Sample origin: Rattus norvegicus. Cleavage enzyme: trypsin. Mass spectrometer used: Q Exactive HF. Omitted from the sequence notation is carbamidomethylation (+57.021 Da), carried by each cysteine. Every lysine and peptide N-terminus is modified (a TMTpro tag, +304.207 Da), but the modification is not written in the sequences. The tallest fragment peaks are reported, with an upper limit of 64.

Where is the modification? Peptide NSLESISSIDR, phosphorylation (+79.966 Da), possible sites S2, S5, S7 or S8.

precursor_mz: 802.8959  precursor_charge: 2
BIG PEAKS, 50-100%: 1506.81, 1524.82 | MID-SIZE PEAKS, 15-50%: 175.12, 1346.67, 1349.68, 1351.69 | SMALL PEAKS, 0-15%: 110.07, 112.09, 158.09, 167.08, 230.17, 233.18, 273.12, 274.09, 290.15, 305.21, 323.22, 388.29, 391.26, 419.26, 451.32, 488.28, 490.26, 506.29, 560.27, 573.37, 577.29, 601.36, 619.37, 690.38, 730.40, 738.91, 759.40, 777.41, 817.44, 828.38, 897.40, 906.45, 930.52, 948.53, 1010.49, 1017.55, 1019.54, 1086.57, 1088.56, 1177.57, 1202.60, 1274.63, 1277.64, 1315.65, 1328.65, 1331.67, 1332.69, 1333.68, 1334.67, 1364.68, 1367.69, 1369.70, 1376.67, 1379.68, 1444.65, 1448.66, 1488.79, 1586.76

What is seen for y7 at 777.41, y8 at 906.45 and y9 at 1019.54 fits S2 and does not fit S5. Judged by y7 at 777.41, y8 at 906.45 and y9 at 1019.54, the fit is to S2 and not to S7. Agreement with y7 at 777.41, y8 at 906.45 and y9 at 1019.54 is found for S2 but not for S8. NS[+79.9663]LESISSIDR, modified at S2.

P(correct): 99%
Peak identities:
m/z 112.09: imm R-NH3
m/z 158.09: y1-NH3
m/z 175.12: y1
m/z 273.12: y2-NH3
m/z 290.15: y2
m/z 305.21: tag ion
m/z 391.26: a1
m/z 419.26: b1
m/z 488.28: b2-H3PO4
m/z 490.26: y4
m/z 560.27: y5-NH3
m/z 577.29: y5
m/z 601.36: b3-H3PO4
m/z 690.38: y6
m/z 730.40: b4-H3PO4
m/z 759.40: y7-H2O
m/z 777.41: y7
m/z 817.44: b5-H3PO4
m/z 828.38: b4
m/z 897.40: b5-H2O
m/z 906.45: y8
m/z 930.52: b6-H3PO4
m/z 1010.49: b6-H2O
m/z 1017.55: b7-H3PO4
m/z 1019.54: y9
m/z 1088.56: y10-H3PO4
m/z 1315.65: b9
m/z 1332.69: b10-H3PO4